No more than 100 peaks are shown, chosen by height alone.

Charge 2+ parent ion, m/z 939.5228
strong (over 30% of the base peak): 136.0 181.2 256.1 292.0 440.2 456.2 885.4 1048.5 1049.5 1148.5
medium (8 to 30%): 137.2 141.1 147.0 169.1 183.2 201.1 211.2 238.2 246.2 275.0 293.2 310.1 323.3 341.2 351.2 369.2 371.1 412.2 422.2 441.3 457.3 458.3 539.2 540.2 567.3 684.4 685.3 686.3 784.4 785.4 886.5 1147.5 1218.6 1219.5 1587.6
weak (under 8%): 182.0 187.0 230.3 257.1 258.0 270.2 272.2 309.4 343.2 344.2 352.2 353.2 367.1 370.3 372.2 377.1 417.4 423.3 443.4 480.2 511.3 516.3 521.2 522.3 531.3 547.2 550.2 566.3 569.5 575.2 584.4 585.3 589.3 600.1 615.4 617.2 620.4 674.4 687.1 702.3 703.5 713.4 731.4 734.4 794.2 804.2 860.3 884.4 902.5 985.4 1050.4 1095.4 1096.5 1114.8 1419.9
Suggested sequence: YQPASLAVYTVTQPIVK
Confidence: near certain, 99%
Could also be: none
Modifications: none | Chemical formula: C88H140N20O25 | Calculated monoisotopic mass: 1877.0299 Da | Share of listed intensity explained: 30% | From protein: Uncharacterized protein (SPN3US_0160, G5DEQ3) | Position in protein: 145-161
Assignments:
- y4, 456.2
- b2, 292.0
- y9, 1048.5
- y8, 885.4
- y6, 685.3
- b2-17, 275.0
- y8 isotope, 886.5
- y7, 784.4
- y11, 1218.6
- y1, 147.0
- y3-18, 341.2
- y5-17, 567.3
- y2, 246.2
- y10, 1147.5
- y6 isotope, 686.3
- b3-18, 371.1
- y5, 584.4
- b7, 731.4
- y5-18, 566.3
- b5, 547.2
- b7-18, 713.4

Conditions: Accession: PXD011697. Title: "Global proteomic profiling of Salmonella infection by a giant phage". Taxon: Salmonella phage SPN3US. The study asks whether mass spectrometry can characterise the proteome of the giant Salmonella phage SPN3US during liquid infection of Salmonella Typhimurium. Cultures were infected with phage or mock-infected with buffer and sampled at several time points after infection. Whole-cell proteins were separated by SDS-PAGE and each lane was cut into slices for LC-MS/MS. Recorded for this sample: material: cells; medium: M9CA medium with glucose. The enzyme used for digestion was trypsin. The mass spectrometer used for acquisition was Orbitrap Fusion Lumos. Fragment masses are of low resolution, good to about 0.5 m/z.